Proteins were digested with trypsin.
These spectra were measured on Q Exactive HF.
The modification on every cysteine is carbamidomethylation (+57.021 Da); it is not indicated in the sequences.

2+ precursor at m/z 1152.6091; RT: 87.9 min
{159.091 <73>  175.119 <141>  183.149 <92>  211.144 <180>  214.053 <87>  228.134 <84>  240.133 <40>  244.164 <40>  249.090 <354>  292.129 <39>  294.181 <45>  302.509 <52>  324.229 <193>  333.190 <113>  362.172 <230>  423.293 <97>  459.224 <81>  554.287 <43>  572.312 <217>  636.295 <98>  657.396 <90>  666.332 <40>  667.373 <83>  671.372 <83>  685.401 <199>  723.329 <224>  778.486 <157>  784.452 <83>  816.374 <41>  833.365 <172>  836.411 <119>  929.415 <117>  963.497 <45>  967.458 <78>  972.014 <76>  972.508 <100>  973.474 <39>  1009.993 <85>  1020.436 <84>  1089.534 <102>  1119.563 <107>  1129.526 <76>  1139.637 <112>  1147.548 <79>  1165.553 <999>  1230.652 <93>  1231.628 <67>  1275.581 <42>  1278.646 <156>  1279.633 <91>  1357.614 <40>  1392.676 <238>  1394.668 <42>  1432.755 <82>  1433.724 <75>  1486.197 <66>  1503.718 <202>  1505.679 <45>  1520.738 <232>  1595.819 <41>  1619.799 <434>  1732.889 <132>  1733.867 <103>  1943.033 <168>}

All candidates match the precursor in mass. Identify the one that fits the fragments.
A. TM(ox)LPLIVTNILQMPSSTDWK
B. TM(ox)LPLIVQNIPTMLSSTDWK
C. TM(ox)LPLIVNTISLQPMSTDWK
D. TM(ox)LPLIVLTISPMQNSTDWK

TM(ox)LPLIVQNIPTMLSSTDWK, listed as B.

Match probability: 0.90
Identified fragments: 333.190 = y2 +WK; 636.295 = y5 +STD; 723.329 = y6 +S; 836.411 = y7 +L; 967.458 = y8 +M; 1165.553 = y10 +PT; 1278.646 = y11 +I; 1392.676 = y12 +N; 1520.738 = y13 +Q; 1619.799 = y14 +V; 1732.889 = y15 +I; 1943.033 = y17 +PL; 972.014 = y17++; 249.090 = b2 +TM(ox); 362.172 = b3 +L; 459.224 = b4 +P; 572.312 = b5 +L; 685.401 = b6 +I; 784.452 = b7 +V; 1139.637 = b10 +QNI; 1147.548 = y10-H2O; 1503.718 = y13-NH3; 963.497 = y17-NH3++; 667.373 = b6-H2O; 657.396 = a6; 183.149 = internal LP-CO; 211.144 = internal LP; 228.134 = internal VQ; 324.229 = internal LPL; 423.293 = internal PLIV; 159.091 = W immonium; 972.508 = y17++ isotope